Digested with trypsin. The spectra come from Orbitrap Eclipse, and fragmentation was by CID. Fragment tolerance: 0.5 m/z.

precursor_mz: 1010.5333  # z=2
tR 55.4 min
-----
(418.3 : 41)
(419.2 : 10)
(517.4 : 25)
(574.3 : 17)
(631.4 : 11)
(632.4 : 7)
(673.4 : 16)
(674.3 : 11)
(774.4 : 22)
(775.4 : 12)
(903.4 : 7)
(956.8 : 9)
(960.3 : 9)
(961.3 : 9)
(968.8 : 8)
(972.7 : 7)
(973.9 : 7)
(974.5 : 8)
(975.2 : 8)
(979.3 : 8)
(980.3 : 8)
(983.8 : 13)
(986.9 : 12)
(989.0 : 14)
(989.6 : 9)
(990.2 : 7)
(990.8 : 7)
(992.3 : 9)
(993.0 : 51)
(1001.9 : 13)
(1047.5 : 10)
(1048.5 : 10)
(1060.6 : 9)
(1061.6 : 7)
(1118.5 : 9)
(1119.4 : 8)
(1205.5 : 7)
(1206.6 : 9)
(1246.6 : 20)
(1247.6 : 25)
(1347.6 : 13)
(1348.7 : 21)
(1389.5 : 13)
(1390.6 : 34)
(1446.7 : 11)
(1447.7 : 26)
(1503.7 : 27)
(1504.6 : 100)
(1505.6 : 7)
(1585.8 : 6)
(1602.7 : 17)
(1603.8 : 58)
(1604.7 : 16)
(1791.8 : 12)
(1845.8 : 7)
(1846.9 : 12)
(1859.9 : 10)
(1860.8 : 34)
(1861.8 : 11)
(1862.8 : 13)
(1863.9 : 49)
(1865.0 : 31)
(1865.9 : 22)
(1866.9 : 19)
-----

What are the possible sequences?
[TMTpro]-LVGGPSSASGETPSASGVR - confident

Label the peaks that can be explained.
b1 or y4 418.3
b2 517.4
b3 574.3
b4 631.4
y7 673.4
y8 774.4
y8 isotope 775.4
y9 903.4
y10 960.3
y11 1047.5
b9 1060.6
b9 isotope 1061.6
y12 1118.5
y12 isotope 1119.4
y13 1205.5
b11 1246.6
b12 1347.6
y15 1389.5
y16 1446.7
y17 1503.7
y18 1602.7
b18 1845.8

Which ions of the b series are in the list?
b2, b3, b4, b9, b11, b12 and b18.

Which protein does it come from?
DNA 3'-5' helicase (KY5_5947c, A0A291QHP7), residues 17 to 35.

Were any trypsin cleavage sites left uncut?
No.

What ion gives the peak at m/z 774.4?
That peak, m/z 774.4, is y8: the last 8 residues (TPSASGVR), charge 1+.